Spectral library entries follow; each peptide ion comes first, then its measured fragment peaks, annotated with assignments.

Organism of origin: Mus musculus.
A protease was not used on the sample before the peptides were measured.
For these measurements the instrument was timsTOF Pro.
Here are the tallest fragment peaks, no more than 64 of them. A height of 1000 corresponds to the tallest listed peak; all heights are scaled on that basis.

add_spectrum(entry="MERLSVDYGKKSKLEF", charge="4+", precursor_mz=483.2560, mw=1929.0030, msms=[(272.1410,231),(369.1840,133),(414.1830,124),(439.2820,182),(477.2660,149),(486.2660,281,"int ERLS"),(525.2880,228),(541.7920,188,"y9-NH3++"),(551.3080,299),(586.3530,392),(589.3070,392,"a5+"),(617.3030,520,"b5+"),(623.3370,250,"y5+"),(624.4150,290),(628.3740,149),(665.3430,239),(682.3500,131),(684.3470,120),(688.3870,287),(690.3490,535),(700.2960,265),(700.3600,1000),(710.3530,289),(743.4390,127),(743.8920,236),(751.3200,345),(751.4380,268,"y6+"),(754.4350,131),(767.3640,120),(781.3720,176),(789.4170,404),(791.4210,125),(797.3450,278),(831.3950,246,"b7+"),(833.3920,122),(863.4170,126),(915.5410,196),(920.4540,283),(935.4980,353),(936.5480,134,"y8+"),(942.5070,148),(967.4670,358),(989.5310,398),(1003.4770,219),(1048.5450,138),(1051.5031,132),(1067.5530,271),(1086.5470,283),(1099.6080,550,"y9+"),(1143.6040,624),(1214.6260,239,"y10+"),(1229.6270,252),(1313.6960,305,"y11+"),(1356.7200,183),(1373.7280,137),(1375.7791,264),(1503.8070,557),(1616.9020,124),(1634.8840,270),(1780.9470,583,"y15-H2O+"),(1798.9550,817,"y15+"),(1867.0380,405),(2074.7910,282),(3111.6001,170)])
How sure: 99%